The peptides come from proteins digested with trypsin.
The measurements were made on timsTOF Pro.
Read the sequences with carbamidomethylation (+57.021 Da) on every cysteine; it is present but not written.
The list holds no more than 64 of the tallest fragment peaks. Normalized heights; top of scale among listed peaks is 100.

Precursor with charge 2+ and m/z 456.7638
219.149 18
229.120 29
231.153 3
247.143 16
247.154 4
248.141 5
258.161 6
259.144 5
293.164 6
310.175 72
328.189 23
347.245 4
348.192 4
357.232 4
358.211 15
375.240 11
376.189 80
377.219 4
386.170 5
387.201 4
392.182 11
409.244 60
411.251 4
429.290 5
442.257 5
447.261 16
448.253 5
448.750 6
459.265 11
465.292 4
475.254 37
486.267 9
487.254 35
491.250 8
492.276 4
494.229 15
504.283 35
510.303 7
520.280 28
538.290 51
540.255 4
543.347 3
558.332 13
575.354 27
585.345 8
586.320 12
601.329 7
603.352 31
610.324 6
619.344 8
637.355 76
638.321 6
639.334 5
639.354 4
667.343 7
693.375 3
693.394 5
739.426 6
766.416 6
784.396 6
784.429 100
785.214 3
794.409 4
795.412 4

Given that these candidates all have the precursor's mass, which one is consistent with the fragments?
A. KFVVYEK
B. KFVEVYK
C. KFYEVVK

(B)
Matched b and y fragment ions: 5 for A, 9 for B and 4 for C.

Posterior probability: 0.99
Peak assignments: y6 = 784.429, FVE internal = 376.189, y5 = 637.355, y2 = 310.175, y3 = 409.244, y4 = 538.290, FVEV internal = 475.254, b4 = 504.283, b4-NH3 = 487.254, b5 = 603.352, VE internal = 229.120, y4-H2O = 520.280, a5 = 575.354, VEV internal = 328.189, FV-CO internal = 219.149, FV internal = 247.143, b3-NH3 = 358.211, b5-NH3 = 586.320, b3 = 375.240, EVY internal = 392.182, b4-H2O = 486.267, VEVY internal = 491.250, b5-H2O = 585.345, y5-H2O = 619.344, b2-H2O = 258.161, b6 = 766.416, parent-NH3++ = 448.253, b2-NH3 = 259.144, a3 = 347.245, b3-H2O = 357.232